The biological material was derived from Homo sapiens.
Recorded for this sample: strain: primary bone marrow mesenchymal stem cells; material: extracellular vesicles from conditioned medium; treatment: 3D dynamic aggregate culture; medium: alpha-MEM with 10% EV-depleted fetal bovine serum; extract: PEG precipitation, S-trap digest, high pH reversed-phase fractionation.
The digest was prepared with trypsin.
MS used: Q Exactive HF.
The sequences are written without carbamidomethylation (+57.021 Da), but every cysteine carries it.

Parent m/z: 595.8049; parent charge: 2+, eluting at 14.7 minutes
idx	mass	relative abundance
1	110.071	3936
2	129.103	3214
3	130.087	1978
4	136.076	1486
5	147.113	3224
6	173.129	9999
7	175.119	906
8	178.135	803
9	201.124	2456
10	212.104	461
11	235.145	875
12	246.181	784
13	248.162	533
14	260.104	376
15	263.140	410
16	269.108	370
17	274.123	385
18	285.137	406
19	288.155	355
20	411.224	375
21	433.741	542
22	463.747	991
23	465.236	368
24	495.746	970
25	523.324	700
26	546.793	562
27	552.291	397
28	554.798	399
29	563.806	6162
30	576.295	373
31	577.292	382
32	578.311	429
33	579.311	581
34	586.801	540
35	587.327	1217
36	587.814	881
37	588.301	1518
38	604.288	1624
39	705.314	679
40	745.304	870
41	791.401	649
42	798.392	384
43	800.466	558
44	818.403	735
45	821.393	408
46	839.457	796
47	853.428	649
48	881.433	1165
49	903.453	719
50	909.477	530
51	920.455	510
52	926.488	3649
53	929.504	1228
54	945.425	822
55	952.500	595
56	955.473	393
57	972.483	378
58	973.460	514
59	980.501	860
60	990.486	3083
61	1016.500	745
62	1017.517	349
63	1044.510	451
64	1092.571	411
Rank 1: SLSCRPPM(+15.99)VK - 0.99
Modifications: oxidation on M8
Molecular formula: C49H87N15O15S2
Precursor mass error: +0.4 ppm
Explained intensity: 64%
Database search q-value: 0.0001
From protein: von Willebrand factor (VWF, P04275)
Precursor neutral mass: 1189.595 Da
Order not shown by the fragments: C4-R5
Ions assigned: 147.113 -> y(1) | 246.181 -> y(2) | 587.327 -> y(5) | 903.453 -> y(7) | 990.486 -> y(8) | 495.746 -> y(8)++ | 552.291 -> y(9)++ | 201.124 -> b(2) | 288.155 -> b(3) | 604.288 -> b(5) | 798.392 -> b(7) | 945.425 -> b(8) | 129.103 -> y(1)-H2O | 130.087 -> y(1)-NH3 | 523.324 -> y(5)-CH4SO | 839.457 -> y(7)-CH4SO | 926.488 -> y(8)-CH4SO | 972.483 -> y(8)-H2O | 973.460 -> y(8)-NH3 | 463.747 -> y(8)-CH4SO++ | 881.433 -> b(8)-CH4SO | 980.501 -> b(9)-CH4SO | 173.129 -> a(2) | 576.295 -> a(5) | 563.806 -> prec-CH4SO++ | 586.801 -> prec-H2O++